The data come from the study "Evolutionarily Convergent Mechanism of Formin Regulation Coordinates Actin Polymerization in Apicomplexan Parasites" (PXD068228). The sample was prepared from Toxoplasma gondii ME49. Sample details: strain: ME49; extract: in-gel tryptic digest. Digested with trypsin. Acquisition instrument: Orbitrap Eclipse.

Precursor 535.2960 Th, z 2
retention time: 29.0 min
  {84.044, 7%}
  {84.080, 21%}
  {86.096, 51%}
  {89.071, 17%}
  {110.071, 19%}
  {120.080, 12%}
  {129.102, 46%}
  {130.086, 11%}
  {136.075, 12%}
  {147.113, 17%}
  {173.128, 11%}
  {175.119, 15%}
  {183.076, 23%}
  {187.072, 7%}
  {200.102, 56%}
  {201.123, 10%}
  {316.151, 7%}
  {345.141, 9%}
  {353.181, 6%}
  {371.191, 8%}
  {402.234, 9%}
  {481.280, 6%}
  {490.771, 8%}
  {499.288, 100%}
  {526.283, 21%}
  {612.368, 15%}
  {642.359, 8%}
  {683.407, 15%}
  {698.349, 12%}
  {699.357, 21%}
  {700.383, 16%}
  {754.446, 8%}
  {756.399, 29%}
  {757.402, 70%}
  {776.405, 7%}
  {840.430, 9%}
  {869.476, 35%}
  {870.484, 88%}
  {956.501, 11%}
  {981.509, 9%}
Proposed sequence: LSDAALPPASK, probability 99%
Mods: none | Calculated mass: 1068.5815 Da | Explained intensity: 46% | Cleavages seen: 8 of 10 | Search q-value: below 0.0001 | Source protein: RNA cytidine acetyltransferase (TGME49_218610, S8EUM7) | Residues: 559-569 | Neutral mass: 1068.577 Da | Order taken from the database: P8-S10
Annotated peaks:
147.113	y1
402.234	y4
499.288	y5
612.368	y6
683.407	y7
754.446	y8
869.476	y9
956.501	y10
201.123	b2
316.151	b3
129.102	y1-H2O
130.086	y1-NH3
481.280	y5-H2O
173.128	a2
345.141	internal SDAA
353.181	internal PPAS
371.191	internal DAAL
84.080	immonium K-NH3
86.096	immonium L/I